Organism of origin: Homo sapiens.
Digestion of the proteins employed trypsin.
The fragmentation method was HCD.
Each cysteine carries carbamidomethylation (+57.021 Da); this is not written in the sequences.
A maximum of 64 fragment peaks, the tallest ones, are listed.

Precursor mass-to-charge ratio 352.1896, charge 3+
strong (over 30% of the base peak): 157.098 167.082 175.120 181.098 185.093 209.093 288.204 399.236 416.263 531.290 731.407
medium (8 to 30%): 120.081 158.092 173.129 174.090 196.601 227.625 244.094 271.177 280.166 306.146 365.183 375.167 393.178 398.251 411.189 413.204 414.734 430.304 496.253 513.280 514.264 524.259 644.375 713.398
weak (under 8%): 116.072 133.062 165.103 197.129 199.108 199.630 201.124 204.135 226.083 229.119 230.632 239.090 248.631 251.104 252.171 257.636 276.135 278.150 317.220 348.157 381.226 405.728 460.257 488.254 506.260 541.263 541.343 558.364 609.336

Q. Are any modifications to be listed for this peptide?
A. No, none.

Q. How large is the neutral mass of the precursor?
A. 1053.547 Da, which is the difference m/z − 1.00728 multiplied by 3.

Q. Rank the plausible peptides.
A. EPPSLDQLR
Chance of being right: 99%
Could also be: nothing close

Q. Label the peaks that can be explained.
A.
y1 +R: 175.12
y2 +L: 288.20
y3 +Q: 416.26
y4 +D: 531.29
y5 +L: 644.38
y6 +S: 731.41
y7++ +P: 414.73
b4: 411.19
y1-NH3: 158.09
y2-NH3: 271.18
y3-H2O: 398.25
y3-NH3: 399.24
y4-H2O: 513.28
y4-NH3: 514.26
y4-NH3++: 257.64
y6-H2O: 713.40
y7-H2O++: 405.73
b2-H2O: 209.09
b3-H2O: 306.15
b4-H2O: 393.18
b5-H2O: 506.26
a2: 199.11
int PS-CO: 157.10
int PS-H2O: 167.08
int SL-CO: 173.13
int PS: 185.09
int SL: 201.12
int LD: 229.12
int DQ: 244.09
int PSLD: 413.20
int PSLDQ: 541.26

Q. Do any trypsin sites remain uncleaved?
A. No missed sites.